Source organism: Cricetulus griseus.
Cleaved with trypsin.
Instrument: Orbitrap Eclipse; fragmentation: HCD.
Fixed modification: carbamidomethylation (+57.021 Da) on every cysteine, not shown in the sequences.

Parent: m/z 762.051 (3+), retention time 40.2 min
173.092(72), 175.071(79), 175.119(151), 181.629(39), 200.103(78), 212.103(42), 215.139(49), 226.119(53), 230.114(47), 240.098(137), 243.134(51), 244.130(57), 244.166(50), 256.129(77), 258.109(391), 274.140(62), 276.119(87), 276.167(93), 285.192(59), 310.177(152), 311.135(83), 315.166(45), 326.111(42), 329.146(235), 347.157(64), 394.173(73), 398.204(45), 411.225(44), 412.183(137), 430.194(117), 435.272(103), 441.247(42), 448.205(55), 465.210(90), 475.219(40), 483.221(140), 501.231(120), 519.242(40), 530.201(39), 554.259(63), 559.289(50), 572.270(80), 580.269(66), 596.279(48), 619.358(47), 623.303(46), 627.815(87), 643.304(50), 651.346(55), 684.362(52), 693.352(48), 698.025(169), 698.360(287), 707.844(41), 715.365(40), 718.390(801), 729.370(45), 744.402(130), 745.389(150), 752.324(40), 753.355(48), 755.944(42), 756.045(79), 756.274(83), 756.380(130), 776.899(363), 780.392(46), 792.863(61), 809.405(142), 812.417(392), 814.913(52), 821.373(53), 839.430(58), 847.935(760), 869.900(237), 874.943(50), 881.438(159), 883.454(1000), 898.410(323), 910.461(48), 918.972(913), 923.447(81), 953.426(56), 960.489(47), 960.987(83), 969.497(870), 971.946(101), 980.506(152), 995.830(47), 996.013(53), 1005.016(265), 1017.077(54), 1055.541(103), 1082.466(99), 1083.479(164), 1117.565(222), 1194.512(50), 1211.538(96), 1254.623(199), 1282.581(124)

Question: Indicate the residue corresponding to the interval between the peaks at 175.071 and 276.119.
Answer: gap=101.048; residue=threonine (T); residue mass=101.048

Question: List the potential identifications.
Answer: SSTATAAAAGQIHHVTENGGLYK [99%]

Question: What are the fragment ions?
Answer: 310.177 = y2, 651.346 = y6, 780.392 = y7, 881.438 = y8, 980.506 = y9, 1117.565 = y10, 559.289 = y10^2, 1254.623 = y11, 627.815 = y11^2, 684.362 = y12^2, 776.899 = y14^2, 812.417 = y15^2, 847.935 = y16^2, 883.454 = y17^2, 918.972 = y18^2, 969.497 = y19^2, 1005.016 = y20^2, 1055.541 = y21^2, 175.071 = b2, 276.119 = b3, 347.157 = b4, 448.205 = b5, 519.242 = b6, 839.430 = y16-NH3^2, 874.943 = y17-NH3^2, 910.461 = y18-NH3^2, 960.489 = y19-H2O^2, 960.987 = y19-NH3^2, 996.013 = y20-H2O^2, 258.109 = b3-H2O, 329.146 = b4-H2O, 430.194 = b5-H2O, 501.231 = b6-H2O, 572.270 = b7-H2O, 643.304 = b8-H2O, 693.352 = b15-H2O^2, 756.045 = p-H2O^3, 756.380 = p-NH3^3, 173.092 = internal TA, 226.119 = internal ATA-H2O, 244.130 = internal ATA, 256.129 = internal TAT-H2O, 274.140 = internal TAT, 315.166 = internal ATAA
Likely also present: AGALQCNPSDVYTK (2+, m/z 762.36): 200.103 = b3, 411.225 = y3, 441.247 = b5, 809.405 = y7, 923.447 = y8, 1083.479 = y9, 1211.538 = y10